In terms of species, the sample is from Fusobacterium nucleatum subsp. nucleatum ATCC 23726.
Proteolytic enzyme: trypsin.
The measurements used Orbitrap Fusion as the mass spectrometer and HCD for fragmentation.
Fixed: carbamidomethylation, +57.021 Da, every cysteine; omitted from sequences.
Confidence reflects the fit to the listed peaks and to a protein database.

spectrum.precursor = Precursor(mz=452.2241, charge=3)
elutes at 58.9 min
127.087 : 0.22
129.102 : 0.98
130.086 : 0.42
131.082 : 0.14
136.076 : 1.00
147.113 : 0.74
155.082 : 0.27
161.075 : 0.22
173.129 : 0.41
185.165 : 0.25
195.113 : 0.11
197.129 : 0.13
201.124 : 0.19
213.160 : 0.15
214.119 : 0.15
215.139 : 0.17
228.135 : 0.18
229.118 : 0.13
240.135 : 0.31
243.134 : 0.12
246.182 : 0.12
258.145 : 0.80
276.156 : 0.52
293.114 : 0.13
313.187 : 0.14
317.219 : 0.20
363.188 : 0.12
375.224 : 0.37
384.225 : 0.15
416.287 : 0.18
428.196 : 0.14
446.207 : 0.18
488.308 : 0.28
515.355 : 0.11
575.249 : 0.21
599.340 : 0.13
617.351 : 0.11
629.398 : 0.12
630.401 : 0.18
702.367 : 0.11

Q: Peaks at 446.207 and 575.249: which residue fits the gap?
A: Taking the difference yields 129.042, in agreement with glutamate (E), residue mass 129.043.

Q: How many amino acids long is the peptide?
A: Its length is 11 residues.

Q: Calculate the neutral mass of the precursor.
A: 1353.650 Da, the result of (m/z minus 1.00728) times 3.

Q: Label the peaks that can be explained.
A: 147.113: y1; 276.156: y2; 375.224: y3; 488.308: y4; 617.351: y5; 446.207: b4; 575.249: b5; 129.102: y1-H2O; 130.086: y1-NH3; 258.145: y2-H2O; 599.340: y5-H2O; 428.196: b4-H2O; 161.075: a2; 185.165: int. LV-CO; 201.124: int. VE-CO; 213.160: int. LV; 215.139: int. EL-CO; 229.118: int. VE; 243.134: int. EL; 293.114: int. EY; 136.076: imm(Y)

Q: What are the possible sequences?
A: GMKEEYELVEK [confident, 99%]
Apparently also in the isolation window: GTLNVVAVK [z=2] - 246.182: y2; 317.219: y3; 416.287: y4; 515.355: y5; 629.398: y6